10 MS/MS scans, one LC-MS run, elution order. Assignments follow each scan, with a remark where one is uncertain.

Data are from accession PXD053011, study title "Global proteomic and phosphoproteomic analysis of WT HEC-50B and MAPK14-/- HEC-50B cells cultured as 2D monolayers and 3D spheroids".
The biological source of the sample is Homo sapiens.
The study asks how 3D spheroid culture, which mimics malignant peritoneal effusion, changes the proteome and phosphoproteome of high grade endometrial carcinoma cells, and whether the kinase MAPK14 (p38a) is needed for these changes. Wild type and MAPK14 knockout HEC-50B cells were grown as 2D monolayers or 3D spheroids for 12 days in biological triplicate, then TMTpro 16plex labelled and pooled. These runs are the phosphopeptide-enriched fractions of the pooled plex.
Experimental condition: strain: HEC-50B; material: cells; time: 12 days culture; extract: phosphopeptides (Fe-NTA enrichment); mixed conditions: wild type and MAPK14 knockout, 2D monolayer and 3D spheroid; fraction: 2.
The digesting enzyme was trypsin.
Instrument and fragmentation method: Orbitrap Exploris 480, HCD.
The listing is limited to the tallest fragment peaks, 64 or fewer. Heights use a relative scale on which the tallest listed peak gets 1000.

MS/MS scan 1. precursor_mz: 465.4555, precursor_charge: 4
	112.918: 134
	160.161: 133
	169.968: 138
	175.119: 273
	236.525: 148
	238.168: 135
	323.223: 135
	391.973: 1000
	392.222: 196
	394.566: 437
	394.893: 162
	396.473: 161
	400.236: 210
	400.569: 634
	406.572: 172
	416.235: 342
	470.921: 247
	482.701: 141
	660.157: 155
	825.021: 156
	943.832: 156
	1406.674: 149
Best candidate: no reliable match

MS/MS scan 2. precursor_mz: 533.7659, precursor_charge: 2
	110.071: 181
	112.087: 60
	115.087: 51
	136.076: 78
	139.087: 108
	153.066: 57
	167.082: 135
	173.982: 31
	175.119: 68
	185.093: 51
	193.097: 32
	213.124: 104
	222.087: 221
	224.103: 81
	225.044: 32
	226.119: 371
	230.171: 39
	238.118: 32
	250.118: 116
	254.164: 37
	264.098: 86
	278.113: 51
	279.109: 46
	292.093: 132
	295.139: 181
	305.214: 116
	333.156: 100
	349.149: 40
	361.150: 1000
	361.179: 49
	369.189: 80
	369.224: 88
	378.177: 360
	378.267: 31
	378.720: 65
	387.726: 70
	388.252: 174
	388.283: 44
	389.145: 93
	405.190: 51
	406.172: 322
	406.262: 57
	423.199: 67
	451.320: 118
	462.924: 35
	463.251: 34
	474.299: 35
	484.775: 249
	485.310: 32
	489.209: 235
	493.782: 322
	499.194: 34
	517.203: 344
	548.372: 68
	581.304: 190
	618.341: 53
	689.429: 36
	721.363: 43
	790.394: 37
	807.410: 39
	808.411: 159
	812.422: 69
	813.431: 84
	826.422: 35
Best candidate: no confident match

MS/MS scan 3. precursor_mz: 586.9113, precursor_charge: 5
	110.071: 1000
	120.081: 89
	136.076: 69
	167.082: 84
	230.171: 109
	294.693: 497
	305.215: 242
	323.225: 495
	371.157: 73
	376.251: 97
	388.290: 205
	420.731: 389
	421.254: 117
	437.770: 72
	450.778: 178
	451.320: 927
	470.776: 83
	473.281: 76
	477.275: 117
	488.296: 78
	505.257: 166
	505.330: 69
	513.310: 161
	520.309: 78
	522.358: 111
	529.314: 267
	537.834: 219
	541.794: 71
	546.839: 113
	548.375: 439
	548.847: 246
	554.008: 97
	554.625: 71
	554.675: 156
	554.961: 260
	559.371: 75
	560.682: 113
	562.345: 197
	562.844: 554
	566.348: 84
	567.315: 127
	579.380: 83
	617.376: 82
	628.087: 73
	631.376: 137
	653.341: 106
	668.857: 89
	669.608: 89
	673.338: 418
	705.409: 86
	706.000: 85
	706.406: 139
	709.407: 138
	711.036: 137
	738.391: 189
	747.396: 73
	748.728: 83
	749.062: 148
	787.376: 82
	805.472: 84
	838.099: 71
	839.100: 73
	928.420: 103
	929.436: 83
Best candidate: not identified

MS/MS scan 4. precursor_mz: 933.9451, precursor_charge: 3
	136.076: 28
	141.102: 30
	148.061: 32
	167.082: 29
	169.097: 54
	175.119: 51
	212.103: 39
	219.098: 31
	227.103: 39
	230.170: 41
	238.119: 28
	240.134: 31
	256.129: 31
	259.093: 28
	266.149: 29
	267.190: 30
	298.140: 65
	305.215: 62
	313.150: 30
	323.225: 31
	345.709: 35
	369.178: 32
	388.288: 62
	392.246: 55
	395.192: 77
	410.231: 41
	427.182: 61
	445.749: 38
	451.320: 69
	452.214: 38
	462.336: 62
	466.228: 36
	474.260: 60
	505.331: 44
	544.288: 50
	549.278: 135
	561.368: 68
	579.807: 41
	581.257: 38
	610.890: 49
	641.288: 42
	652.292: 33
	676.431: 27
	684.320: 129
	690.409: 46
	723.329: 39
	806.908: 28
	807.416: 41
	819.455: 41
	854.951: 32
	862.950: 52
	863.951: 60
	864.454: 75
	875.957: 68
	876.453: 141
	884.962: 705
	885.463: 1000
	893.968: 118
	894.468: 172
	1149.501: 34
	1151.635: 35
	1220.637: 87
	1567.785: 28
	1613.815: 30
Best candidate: no peptide assigned

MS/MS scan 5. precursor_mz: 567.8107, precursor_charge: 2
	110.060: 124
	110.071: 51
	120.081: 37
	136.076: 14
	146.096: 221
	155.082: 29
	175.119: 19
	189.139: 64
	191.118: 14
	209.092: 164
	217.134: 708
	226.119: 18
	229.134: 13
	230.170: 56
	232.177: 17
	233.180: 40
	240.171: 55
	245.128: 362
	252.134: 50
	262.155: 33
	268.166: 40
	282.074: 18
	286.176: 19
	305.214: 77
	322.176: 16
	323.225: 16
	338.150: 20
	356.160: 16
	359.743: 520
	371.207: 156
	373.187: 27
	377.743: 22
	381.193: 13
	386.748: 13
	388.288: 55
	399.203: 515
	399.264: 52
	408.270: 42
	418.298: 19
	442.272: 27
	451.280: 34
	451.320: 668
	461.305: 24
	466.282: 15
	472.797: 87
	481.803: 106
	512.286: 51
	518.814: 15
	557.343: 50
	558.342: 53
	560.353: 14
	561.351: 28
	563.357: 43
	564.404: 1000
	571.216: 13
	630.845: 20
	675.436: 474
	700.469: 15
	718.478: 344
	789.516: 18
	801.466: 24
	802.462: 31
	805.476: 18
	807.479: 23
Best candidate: unidentified

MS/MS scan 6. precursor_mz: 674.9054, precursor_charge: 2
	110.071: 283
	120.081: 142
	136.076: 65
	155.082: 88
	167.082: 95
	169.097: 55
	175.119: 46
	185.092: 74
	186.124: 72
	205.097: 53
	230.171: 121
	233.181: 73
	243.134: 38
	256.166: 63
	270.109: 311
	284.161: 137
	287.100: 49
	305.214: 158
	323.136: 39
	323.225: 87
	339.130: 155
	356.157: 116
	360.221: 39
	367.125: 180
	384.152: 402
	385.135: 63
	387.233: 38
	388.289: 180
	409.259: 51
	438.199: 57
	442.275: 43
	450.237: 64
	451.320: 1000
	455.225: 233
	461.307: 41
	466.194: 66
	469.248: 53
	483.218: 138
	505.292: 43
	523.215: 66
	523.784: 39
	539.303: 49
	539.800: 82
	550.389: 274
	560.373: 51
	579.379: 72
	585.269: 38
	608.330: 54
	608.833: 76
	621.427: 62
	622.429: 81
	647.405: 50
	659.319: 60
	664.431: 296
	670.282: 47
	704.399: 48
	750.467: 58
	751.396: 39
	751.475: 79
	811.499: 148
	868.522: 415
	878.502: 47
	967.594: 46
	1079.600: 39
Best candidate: (ac)-AGITTIEAVK(tmtpro)
ID confidence: medium
Other possibilities: none in contention
Fragment assignments:
256.166: a3
284.161: b3
305.214: whole tag
451.320: y1
550.389: y2
621.427: y3
750.467: y4

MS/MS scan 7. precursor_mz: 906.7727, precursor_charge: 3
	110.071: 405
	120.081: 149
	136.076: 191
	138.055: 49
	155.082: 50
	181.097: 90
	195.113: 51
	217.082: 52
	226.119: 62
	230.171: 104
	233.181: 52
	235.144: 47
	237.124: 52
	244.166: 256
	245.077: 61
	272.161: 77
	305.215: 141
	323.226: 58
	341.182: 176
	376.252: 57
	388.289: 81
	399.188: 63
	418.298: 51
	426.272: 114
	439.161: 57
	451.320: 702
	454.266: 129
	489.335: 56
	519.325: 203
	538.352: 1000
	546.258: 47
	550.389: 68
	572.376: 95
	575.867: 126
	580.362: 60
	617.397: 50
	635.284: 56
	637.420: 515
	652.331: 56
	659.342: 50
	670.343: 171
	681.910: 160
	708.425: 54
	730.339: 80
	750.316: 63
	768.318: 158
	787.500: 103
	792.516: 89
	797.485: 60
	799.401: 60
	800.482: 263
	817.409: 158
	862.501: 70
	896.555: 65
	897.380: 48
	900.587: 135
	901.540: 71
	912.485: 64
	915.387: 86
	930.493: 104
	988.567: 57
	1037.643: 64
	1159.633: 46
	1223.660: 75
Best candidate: (tmtpro)-IPTS(ph)PC(cam)LM(ox)TLIS(ph)AEGESK(tmtpro)
ID confidence: very low
Other possibilities: (tmtpro)-IPTSPC(cam)LM(ox)T(ph)LIS(ph)AEGESK(tmtpro) (very low); (tmtpro)-IPT(ph)S(ph)PC(cam)LM(ox)TLISAEGESK(tmtpro) (very low)
Fragment assignments, assuming the first:
305.215: whole tag
418.298: b1
451.320: y1
538.352: y2

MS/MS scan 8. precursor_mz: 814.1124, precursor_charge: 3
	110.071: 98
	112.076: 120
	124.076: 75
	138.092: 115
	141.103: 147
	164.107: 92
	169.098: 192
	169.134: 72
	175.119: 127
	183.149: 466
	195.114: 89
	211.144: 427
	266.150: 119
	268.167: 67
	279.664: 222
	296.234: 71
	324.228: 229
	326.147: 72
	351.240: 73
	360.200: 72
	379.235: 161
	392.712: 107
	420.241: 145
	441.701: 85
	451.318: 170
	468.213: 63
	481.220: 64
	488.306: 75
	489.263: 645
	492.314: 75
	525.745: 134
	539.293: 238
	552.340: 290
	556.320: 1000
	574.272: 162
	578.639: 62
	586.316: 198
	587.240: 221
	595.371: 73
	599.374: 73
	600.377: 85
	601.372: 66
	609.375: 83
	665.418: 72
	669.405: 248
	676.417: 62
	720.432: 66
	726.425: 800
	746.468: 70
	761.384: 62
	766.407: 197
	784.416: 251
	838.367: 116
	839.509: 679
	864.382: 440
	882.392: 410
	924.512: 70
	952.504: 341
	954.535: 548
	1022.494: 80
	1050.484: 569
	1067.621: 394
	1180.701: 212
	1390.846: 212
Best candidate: not identified

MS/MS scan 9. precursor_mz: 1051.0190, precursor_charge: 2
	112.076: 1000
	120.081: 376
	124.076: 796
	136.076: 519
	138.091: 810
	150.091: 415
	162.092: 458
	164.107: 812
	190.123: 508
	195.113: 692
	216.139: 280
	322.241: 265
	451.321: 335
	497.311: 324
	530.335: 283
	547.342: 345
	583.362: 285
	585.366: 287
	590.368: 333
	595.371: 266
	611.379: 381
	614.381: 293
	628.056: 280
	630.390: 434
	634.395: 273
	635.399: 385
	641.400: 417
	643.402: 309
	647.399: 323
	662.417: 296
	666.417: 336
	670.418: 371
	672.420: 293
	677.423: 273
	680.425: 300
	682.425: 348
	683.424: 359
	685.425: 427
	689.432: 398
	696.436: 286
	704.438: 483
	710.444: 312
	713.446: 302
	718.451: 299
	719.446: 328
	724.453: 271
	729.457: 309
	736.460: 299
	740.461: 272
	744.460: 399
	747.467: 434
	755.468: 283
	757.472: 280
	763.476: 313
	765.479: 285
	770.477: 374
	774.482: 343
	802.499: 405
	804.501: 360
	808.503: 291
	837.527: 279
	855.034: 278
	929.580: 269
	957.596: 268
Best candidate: not identified

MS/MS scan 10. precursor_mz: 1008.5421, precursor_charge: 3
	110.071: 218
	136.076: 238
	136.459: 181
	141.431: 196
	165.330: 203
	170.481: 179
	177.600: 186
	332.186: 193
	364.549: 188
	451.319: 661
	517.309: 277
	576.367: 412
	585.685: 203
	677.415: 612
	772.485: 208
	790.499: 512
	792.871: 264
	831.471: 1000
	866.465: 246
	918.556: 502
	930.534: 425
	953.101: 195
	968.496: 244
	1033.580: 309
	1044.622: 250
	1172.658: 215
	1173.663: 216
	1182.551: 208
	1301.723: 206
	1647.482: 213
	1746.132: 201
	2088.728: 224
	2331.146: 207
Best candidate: not identified